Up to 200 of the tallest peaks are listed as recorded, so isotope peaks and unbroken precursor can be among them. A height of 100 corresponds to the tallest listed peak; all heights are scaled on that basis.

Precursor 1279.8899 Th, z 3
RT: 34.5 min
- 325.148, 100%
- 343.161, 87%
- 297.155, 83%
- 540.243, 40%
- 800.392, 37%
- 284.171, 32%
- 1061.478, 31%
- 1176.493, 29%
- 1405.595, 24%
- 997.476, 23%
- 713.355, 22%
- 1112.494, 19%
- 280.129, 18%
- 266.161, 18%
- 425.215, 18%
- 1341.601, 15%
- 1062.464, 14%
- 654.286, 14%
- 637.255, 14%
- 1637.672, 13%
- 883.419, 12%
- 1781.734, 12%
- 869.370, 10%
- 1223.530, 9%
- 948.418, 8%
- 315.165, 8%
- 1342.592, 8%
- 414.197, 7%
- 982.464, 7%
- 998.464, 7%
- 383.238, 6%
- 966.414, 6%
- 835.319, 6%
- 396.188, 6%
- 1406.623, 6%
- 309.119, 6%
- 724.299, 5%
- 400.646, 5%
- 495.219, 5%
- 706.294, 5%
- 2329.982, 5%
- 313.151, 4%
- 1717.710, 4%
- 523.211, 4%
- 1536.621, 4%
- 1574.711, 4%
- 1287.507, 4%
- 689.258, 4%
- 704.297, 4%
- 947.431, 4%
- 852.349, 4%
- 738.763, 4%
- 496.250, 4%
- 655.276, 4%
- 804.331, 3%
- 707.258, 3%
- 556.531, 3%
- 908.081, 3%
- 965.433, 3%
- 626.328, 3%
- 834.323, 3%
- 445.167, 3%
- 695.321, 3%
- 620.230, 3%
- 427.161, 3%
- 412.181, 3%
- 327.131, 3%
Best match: ENVAPNNVDNSQINSGSGGTTGSTMTQDNM[+15.9949]SSNEVHK
Probability correct: 0.90
Mass error: +0.8 ppm
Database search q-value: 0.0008
Measured neutral mass: 3836.648 Da
Residues the ladder does not order: E1-V3, P5-T21, G22-S23, T26-Q27, N33-E34, H36-K37
Fragment matches: y2+ (284.171); y3+ (383.238); y5+ (626.328); y6+ (713.355); y7+ (800.392); y8+ (947.431); y9+ (1061.478); y10+ (1176.493); y12+ (1405.595); y13+ (1536.621); y14+ (1637.672); y16+ (1781.734); b3+ (343.161); b4+ (414.197); y2-H2O+ (266.161); y8-CH4SO+ (883.419); y10-CH4SO+ (1112.494); y11-NH3+ (1287.507); y12-CH4SO+ (1341.601); b3-H2O+ (325.148); b4-H2O+ (396.188); a3+ (315.165); int. PNNV (425.215); int. DNSQ (445.167); int. PNNVD (540.243); int. PNNVDN (654.286)

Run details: Enzyme: trypsin.